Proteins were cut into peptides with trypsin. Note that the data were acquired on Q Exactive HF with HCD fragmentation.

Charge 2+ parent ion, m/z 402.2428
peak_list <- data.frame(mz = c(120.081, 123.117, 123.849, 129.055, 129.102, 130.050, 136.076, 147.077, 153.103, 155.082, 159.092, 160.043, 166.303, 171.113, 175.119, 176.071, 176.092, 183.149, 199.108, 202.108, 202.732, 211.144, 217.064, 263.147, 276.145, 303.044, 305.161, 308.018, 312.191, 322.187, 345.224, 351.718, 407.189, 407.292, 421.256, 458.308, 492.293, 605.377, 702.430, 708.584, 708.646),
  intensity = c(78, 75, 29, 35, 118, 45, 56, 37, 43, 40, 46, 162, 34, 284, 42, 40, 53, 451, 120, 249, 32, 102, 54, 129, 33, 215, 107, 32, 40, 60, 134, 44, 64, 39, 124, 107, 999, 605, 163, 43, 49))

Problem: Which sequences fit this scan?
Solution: TPIAVRF [high]

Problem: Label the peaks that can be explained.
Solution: 120.081 imm. F, 171.113 a2, 183.149 internal PI-CO, 199.108 b2, 211.144 internal PI, 305.161 y2-NH3, 312.191 b3, 322.187 y2, 351.718 y6²⁺, 421.256 y3, 492.293 y4, 605.377 y5, 702.430 y6